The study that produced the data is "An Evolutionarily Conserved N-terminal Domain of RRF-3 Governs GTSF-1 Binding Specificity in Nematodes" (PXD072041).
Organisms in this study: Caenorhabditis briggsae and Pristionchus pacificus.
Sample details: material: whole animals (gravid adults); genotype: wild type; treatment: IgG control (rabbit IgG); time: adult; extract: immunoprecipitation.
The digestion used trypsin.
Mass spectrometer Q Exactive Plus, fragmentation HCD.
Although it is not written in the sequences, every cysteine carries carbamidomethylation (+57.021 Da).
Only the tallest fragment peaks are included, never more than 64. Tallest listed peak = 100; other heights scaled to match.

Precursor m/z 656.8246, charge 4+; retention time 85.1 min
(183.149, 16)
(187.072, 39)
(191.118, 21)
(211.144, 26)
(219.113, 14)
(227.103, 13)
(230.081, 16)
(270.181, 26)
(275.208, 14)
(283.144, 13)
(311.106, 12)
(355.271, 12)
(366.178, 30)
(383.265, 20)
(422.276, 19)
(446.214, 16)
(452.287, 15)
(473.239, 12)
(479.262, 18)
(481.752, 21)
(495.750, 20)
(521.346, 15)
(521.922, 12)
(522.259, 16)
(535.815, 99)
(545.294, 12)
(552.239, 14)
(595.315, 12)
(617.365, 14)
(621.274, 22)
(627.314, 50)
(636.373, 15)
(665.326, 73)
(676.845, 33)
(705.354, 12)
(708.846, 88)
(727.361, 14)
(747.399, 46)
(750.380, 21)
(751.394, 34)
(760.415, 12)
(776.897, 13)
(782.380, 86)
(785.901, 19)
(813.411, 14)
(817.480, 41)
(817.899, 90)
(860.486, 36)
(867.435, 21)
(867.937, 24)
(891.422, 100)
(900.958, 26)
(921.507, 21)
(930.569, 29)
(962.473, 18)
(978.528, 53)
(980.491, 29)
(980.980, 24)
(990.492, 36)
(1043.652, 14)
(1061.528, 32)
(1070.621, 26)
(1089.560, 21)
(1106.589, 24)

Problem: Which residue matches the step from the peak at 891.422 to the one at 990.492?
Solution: That is a gap of 99.070, so it matches valine (V) (residue mass 99.068).

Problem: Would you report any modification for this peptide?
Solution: Yes, this peptide carries oxidation on M13.

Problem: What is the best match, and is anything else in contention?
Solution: GELDHLPEVAFYM[Oxidation]QGGIDDVFKK
Match probability: 0.99
Other possibilities: none found

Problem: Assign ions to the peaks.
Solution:
- internal LP-28, 183.149
- b2, 187.072
- internal AF-28, 191.118
- internal LP, 211.144
- internal AF, 219.113
- internal PE, 227.103
- y2, 275.208
- internal YM[Oxidation], 311.106
- internal LDH, 366.178
- y3, 422.276
- b8(2+), 446.214
- internal LDHL, 479.262
- b9(2+), 495.750
- y4, 521.346
- y13(3+), 521.922
- b10-18(2+), 522.259
- b5, 552.239
- y11-64(2+), 595.315
- y11(2+), 627.314
- y5, 636.373
- b6, 665.326
- y12-64(2+), 676.845
- y12(2+), 708.846
- y13-64(2+), 750.380
- y6, 751.394
- y13(2+), 782.380
- y14-64(2+), 785.901
- y21(3+), 813.411
- y14(2+), 817.899
- y15(2+), 867.435
- y15(2+)+i, 867.937
- b8, 891.422
- y8, 921.507
- y9, 978.528
- b9, 990.492
- b10, 1061.528
- y10-17, 1089.560
- y10, 1106.589
Likely interfering peptide: AGLPLISADLVSR (2+, m/z 656.39): b5 452.287, y7 747.399, y8 860.486, y10 1070.621